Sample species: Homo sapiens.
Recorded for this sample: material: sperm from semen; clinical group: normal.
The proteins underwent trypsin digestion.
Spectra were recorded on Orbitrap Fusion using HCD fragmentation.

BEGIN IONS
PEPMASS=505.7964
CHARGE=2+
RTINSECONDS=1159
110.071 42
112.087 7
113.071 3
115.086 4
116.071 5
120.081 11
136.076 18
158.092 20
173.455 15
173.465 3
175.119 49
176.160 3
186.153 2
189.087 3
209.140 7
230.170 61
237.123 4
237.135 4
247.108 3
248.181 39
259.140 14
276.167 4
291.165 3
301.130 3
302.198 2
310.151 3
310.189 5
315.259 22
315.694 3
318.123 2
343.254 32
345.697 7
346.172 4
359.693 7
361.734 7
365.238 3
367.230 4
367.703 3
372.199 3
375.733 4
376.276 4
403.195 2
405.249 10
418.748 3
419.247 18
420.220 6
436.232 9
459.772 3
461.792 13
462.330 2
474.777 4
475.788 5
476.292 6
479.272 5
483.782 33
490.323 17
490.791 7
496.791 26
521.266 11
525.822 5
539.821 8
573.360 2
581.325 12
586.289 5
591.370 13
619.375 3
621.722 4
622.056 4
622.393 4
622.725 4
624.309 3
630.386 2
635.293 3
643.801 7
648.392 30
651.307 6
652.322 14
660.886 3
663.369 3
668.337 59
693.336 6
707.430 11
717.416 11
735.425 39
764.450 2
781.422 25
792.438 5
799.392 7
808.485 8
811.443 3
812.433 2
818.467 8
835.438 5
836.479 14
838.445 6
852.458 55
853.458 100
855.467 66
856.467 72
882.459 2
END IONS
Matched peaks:
ion	m/z
y1	175.119
y2	276.167
y4	420.220
y5	521.266
y6	668.337
b1	343.254
b2	490.323
b3	591.370
b4	648.392
b5	735.425
b6	836.479
y1-NH3	158.092
y2-NH3	259.140
y3-NH3	346.172
y4-NH3	403.195
y6-NH3	651.307
b3-H2O	573.360
b4-H2O	630.386
b5-H2O	717.416
b6-H2O	818.467
a1	315.259
a2	462.330
a5	707.430
precursor-H2O++	496.791
R-NH3 immonium	112.087
F immonium	120.081
tag ion	230.170
Candidates, best first:
1) [+229.1629]-IFTGSTR	99%
Modifications: a TMT 6/10/11-plex tag on the N-terminus
Precursor error: +2.3 ppm
Share of listed intensity explained: 38%
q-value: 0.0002
Order not fixed by the main ion series: none